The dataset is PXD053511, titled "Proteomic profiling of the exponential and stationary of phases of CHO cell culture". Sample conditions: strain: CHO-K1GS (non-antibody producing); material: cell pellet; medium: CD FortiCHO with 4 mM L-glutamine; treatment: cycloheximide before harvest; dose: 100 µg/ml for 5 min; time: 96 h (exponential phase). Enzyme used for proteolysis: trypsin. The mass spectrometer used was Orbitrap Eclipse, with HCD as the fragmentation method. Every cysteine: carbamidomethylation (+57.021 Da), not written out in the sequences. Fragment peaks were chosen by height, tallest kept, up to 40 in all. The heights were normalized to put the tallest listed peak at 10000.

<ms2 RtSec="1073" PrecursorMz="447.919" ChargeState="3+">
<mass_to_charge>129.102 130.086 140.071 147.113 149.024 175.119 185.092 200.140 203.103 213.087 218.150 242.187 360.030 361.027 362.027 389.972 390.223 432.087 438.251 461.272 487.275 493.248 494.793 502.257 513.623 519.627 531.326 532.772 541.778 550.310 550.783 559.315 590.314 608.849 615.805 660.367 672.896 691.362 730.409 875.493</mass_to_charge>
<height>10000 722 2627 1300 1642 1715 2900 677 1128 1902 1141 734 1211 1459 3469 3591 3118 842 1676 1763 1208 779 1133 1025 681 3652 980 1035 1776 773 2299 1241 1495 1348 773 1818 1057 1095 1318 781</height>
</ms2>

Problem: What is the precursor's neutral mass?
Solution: Using (m/z − 1.00728) × 3, the mass is 1340.735 Da.

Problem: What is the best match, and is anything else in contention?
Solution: LKPPGGTTEGSVAK (prob. 0.99)

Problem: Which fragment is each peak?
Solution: y1 (147.113) | y2 (218.150) | y5 (461.272) | y6 (590.314) | y7 (691.362) | y11++ (502.257) | y12++ (550.783) | b2 (242.187) | y1-H2O (129.102) | y1-NH3 (130.086) | y2-H2O (200.140) | y11-H2O++ (493.248) | y12-H2O++ (541.778)

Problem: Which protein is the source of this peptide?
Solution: E3 ubiquitin-protein ligase RNF213 (Rnf213, A0A9J7H2D3), residues 911 to 924.